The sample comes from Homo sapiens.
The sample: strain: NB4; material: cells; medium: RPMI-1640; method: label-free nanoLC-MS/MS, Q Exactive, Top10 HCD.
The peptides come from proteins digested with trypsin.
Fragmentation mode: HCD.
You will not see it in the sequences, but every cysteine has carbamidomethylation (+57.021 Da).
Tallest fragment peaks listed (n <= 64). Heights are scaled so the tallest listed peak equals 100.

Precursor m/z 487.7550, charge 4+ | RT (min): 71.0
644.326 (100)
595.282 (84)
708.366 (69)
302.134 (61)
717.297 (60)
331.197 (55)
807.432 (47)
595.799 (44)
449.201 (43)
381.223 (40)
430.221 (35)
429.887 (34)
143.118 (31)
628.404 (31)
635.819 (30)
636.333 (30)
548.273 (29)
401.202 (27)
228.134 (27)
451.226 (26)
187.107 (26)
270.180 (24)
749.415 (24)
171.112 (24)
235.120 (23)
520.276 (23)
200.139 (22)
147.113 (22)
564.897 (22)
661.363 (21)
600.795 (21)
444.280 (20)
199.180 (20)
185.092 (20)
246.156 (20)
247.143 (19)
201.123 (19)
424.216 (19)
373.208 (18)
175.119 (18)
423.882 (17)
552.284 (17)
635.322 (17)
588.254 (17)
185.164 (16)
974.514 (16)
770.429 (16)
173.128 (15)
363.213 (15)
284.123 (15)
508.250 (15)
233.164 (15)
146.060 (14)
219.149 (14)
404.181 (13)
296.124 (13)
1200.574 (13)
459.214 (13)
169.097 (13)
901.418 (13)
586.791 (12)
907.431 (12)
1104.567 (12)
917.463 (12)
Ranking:
- VSDVFLPSEGFNFKPHK - 0.99
PTMs: none; Protein match: NEDD4-binding protein 2 (N4BP2, Q86UW6); Location: 314-330; Observed mass: 1946.991 Da; Order taken from the database: V1-S2, G10-F11, N12-K14, P15-H16
Explained peaks:
mz,ion
147.113,y1
381.223,y3
770.429,y6
974.514,y8
552.284,y9(2+)
595.799,y10(2+)
644.326,y11(2+)
429.887,y11(3+)
187.107,b2
302.134,b3
401.202,b4
548.273,b5
363.213,y3-H2O
586.791,y10-H2O(2+)
635.322,y11-H2O(2+)
635.819,y11-NH3(2+)
169.097,b2-H2O
284.123,b3-H2O
373.208,a4
520.276,a5
449.201,int. SDVF
430.221,y11(3+) iso1